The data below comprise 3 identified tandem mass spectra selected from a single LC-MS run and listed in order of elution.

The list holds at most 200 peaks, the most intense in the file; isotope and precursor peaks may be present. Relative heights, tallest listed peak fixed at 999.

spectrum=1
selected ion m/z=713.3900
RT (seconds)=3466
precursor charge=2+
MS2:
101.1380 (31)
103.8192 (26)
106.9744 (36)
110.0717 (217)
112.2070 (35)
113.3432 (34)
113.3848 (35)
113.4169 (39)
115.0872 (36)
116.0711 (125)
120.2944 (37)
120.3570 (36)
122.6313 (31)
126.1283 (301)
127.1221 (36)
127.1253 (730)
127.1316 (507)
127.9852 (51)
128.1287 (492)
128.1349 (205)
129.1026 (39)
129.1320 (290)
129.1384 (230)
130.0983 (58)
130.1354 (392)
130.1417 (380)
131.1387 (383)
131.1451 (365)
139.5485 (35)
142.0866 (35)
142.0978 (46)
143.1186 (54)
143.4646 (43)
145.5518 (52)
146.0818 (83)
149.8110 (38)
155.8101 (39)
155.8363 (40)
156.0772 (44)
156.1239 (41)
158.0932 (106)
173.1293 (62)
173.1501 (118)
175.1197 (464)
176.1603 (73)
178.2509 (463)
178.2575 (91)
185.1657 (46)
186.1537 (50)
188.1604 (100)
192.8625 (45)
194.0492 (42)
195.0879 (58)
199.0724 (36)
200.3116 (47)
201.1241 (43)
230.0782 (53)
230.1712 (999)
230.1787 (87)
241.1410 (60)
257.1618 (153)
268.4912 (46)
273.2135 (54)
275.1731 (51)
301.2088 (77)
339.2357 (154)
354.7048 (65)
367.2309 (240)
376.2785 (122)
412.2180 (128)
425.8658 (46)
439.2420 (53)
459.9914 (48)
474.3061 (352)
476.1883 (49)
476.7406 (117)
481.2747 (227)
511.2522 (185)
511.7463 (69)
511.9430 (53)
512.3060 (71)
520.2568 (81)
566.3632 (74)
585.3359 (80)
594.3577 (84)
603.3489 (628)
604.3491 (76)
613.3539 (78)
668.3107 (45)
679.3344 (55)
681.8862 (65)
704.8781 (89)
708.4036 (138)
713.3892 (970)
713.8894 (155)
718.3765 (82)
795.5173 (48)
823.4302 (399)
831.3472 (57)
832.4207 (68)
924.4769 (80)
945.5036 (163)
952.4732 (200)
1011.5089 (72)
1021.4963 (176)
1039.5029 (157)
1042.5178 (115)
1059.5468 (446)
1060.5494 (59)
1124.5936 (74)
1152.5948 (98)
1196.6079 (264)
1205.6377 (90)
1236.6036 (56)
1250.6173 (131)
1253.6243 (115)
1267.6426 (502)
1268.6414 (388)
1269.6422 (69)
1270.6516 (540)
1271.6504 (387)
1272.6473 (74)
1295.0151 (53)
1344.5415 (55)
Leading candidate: (tmt)-HNLNDESLVR, high, 99%
Ion assignments: 175.1197 -> y1 | 474.3061 -> y4 | 603.3489 -> y5 | 718.3765 -> y6 | 832.4207 -> y7 | 945.5036 -> y8 | 1059.5468 -> y9 | 367.2309 -> b1 | 481.2747 -> b2 | 594.3577 -> b3 | 708.4036 -> b4 | 823.4302 -> b5 | 412.2180 -> b5²⁺ | 952.4732 -> b6 | 476.7406 -> b6²⁺ | 1039.5029 -> b7 | 520.2568 -> b7²⁺ | 1152.5948 -> b8 | 158.0932 -> y1-NH3 | 257.1618 -> y2-NH3 | 585.3359 -> y5-H2O | 1042.5178 -> y9-NH3 | 1021.4963 -> b7-H2O | 511.2522 -> b7-H2O²⁺ | 511.7463 -> b7-NH3²⁺ | 339.2357 -> a1 | 566.3632 -> a3 | 924.4769 -> a6 | 1011.5089 -> a7 | 1124.5936 -> a8 | 704.8781 -> parent-NH3²⁺ | 713.3892 -> parent²⁺ | 173.1293 -> internal-SL-CO | 201.1241 -> internal-SL | 230.0782 -> internal-ND | 110.0717 -> immonium H | 230.1712 -> whole tag | 126.1283 -> tag reporter | 127.1221 -> tag reporter | 127.1253 -> tag reporter | 127.1316 -> tag reporter | 128.1287 -> tag reporter | 128.1349 -> tag reporter | 129.1320 -> tag reporter | 129.1384 -> tag reporter | 130.1354 -> tag reporter | 130.1417 -> tag reporter | 131.1387 -> tag reporter | 131.1451 -> tag reporter | 604.3491 -> y5 13C | 713.8894 -> parent²⁺ 13C | 1060.5494 -> y9 13C

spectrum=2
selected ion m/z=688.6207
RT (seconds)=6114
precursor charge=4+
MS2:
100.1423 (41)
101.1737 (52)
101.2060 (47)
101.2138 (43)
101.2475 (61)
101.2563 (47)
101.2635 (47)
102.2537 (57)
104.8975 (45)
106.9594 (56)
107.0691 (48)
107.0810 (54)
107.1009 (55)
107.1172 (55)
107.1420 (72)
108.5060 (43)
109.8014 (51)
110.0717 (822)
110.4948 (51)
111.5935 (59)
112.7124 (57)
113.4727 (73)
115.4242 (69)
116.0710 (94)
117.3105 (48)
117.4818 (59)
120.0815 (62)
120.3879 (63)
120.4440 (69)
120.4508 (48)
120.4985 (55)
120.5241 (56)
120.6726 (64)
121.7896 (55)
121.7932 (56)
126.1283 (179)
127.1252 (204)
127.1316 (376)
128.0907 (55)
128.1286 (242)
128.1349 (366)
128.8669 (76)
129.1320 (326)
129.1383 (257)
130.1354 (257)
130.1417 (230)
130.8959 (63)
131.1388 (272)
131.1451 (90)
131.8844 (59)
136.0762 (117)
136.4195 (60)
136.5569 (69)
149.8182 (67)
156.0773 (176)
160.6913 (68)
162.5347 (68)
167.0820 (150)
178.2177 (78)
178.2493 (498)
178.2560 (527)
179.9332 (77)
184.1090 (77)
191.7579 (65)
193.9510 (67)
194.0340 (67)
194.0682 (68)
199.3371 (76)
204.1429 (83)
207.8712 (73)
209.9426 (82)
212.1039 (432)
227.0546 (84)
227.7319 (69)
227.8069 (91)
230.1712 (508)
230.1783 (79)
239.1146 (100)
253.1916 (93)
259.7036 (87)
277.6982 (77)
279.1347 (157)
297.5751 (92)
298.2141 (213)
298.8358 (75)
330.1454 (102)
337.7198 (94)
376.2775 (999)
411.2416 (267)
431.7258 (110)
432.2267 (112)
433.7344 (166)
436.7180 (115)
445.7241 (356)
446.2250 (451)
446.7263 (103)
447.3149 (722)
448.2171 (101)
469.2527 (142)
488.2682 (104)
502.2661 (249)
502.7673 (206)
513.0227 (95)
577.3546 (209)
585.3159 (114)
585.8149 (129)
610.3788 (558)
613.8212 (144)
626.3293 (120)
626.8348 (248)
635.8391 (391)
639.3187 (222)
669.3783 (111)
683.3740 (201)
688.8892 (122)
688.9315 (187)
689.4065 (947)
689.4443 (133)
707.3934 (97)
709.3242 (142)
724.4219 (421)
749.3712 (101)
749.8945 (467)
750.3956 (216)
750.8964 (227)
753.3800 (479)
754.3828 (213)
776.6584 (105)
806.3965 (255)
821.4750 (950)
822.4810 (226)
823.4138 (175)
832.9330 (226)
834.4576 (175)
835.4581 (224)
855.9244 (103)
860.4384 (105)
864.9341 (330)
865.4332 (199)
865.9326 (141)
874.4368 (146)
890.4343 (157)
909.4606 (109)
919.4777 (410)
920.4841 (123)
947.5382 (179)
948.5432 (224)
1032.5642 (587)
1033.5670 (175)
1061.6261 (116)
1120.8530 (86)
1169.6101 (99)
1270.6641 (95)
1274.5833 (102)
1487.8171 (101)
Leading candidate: (tmt)-M(diox)INEGLLHTIDM(ox)TAIPNYAK(tmt), fairly high, 90%
Ion assignments: 376.2775 -> y1 | 447.3149 -> y2 | 610.3788 -> y3 | 724.4219 -> y4 | 821.4750 -> y5 | 411.2416 -> y5²⁺ | 749.3712 -> b4 | 806.3965 -> b5 | 919.4777 -> b6 | 1032.5642 -> b7 | 585.3159 -> b8²⁺ | 1270.6641 -> b9 | 635.8391 -> b9²⁺ | 749.8945 -> b11²⁺ | 823.4138 -> b12²⁺ | 909.4606 -> b14²⁺ | 707.3934 -> y4-NH3 | 626.8348 -> b9-H2O²⁺ | 683.3740 -> b10-H2O²⁺ | 864.9341 -> b13-H2O²⁺ | 184.1090 -> internal-PN-CO | 212.1039 -> internal-PN | 239.1146 -> internal-HT | 110.0717 -> immonium H | 136.0762 -> immonium Y | 230.1712 -> whole tag | 126.1283 -> tag reporter | 127.1252 -> tag reporter | 127.1316 -> tag reporter | 128.1286 -> tag reporter | 128.1349 -> tag reporter | 129.1320 -> tag reporter | 129.1383 -> tag reporter | 130.1354 -> tag reporter | 130.1417 -> tag reporter | 131.1388 -> tag reporter | 131.1451 -> tag reporter | 585.8149 -> b8²⁺ 13C | 750.3956 -> b11²⁺ 13C | 750.8964 -> b11²⁺ 13C2 | 822.4810 -> y5 13C | 865.4332 -> b13-H2O²⁺ 13C | 865.9326 -> b13-H2O²⁺ 13C2 | 920.4841 -> b6 13C | 1033.5670 -> b7 13C

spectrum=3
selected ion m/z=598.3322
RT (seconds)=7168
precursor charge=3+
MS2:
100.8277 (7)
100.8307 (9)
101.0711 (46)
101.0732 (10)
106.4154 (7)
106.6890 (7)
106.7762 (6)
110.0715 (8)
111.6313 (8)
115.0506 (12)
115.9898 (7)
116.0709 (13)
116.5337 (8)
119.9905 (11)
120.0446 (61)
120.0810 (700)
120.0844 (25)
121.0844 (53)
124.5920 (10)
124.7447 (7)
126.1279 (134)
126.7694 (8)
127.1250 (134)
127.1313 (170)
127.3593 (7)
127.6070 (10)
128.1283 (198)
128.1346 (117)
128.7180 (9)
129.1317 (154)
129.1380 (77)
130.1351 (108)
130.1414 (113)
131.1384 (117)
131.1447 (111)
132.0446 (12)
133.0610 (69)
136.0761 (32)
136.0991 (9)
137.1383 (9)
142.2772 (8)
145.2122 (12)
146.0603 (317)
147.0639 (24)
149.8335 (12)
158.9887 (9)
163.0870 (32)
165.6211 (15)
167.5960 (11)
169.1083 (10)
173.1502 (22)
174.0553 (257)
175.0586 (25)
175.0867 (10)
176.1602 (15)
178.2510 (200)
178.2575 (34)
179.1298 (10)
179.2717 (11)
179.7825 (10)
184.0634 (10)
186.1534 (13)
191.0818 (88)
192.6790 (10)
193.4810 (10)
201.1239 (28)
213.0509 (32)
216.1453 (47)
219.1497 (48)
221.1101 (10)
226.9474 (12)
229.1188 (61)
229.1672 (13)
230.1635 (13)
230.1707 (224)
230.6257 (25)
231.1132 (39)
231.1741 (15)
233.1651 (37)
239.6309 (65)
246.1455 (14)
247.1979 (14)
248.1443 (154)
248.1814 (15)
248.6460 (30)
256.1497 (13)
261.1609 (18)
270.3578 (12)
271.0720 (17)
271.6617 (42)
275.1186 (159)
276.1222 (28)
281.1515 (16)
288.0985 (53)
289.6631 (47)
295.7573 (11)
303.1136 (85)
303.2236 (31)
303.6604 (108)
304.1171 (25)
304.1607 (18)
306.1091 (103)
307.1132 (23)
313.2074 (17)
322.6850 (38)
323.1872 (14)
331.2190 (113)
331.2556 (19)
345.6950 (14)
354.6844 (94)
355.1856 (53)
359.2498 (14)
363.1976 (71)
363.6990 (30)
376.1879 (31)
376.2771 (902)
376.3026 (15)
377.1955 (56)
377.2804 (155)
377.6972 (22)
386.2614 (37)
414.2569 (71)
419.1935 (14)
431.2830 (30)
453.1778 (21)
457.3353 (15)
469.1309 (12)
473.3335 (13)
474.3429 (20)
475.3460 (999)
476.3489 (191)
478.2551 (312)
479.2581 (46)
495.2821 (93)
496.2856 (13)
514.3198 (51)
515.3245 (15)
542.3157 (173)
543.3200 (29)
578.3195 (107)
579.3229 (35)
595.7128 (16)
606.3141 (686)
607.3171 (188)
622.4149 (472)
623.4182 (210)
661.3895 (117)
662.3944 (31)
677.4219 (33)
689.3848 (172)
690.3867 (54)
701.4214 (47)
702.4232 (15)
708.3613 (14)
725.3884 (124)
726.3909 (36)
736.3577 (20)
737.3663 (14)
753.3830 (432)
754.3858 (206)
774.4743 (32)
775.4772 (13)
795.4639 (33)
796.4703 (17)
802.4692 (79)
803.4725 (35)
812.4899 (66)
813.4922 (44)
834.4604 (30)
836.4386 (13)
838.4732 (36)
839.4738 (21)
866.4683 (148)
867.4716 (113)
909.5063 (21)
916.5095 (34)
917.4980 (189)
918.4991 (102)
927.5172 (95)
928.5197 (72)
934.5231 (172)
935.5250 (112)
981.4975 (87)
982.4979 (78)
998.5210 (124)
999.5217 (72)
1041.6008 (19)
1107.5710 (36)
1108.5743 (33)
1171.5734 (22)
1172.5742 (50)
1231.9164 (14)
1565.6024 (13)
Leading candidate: (tmt)-TM(ox)QFLDW(kyn)FVK(tmt), fairly high, 90%
Ion assignments: 376.2771 -> y1 | 475.3460 -> y2 | 622.4149 -> y3 | 812.4899 -> y4 | 927.5172 -> y5 | 331.2190 -> b1 | 478.2551 -> b2 | 606.3141 -> b3 | 753.3830 -> b4 | 866.4683 -> b5 | 981.4975 -> b6 | 1171.5734 -> b7 | 359.2498 -> y1-NH3 | 457.3353 -> y2-H2O | 795.4639 -> y4-NH3 | 909.5063 -> y5-H2O | 414.2569 -> b2-CH4SO | 542.3157 -> b3-CH4SO | 689.3848 -> b4-CH4SO | 736.3577 -> b4-NH3 | 802.4692 -> b5-CH4SO | 917.4980 -> b6-CH4SO | 1107.5710 -> b7-CH4SO | 303.2236 -> a1 | 578.3195 -> a3 | 725.3884 -> a4 | 838.4732 -> a5 | 201.1239 -> internal-LD-CO | 229.1188 -> internal-LD | 233.1651 -> internal-FL-CO | 261.1609 -> internal-FL | 306.1091 -> internal-DW(kyn) | 376.1879 -> internal-FLD | 419.1935 -> internal-LDW(kyn) | 453.1778 -> internal-DW(kyn)F | 101.0711 -> immonium Q | 120.0810 -> immonium F | 230.1707 -> whole tag | 126.1279 -> tag reporter | 127.1250 -> tag reporter | 127.1313 -> tag reporter | 128.1283 -> tag reporter | 128.1346 -> tag reporter | 129.1317 -> tag reporter | 129.1380 -> tag reporter | 130.1351 -> tag reporter | 130.1414 -> tag reporter | 131.1384 -> tag reporter | 131.1447 -> tag reporter | 121.0844 -> immonium F 13C | 231.1741 -> whole tag 13C | 307.1132 -> internal-DW(kyn) 13C | 377.2804 -> y1 13C | 476.3489 -> y2 13C | 479.2581 -> b2 13C | 543.3200 -> b3-CH4SO 13C | 579.3229 -> a3 13C | 607.3171 -> b3 13C | 623.4182 -> y3 13C | 690.3867 -> b4-CH4SO 13C | 726.3909 -> a4 13C | 737.3663 -> b4-NH3 13C | 754.3858 -> b4 13C | 796.4703 -> y4-NH3 13C | 803.4725 -> b5-CH4SO 13C | 813.4922 -> y4 13C | 839.4738 -> a5 13C | 867.4716 -> b5 13C | 918.4991 -> b6-CH4SO 13C | 928.5197 -> y5 13C | 982.4979 -> b6 13C | 1108.5743 -> b7-CH4SO 13C

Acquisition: The sample originates from Desulfitobacterium hafniense DCB-2. Sample conditions: strain: DCB-2; material: cells; extract: OFF-Gel peptide fraction; fraction: 05. Proteins were proteolysed with trypsin. Acquisition details: instrument Orbitrap Fusion Lumos, fragmentation HCD.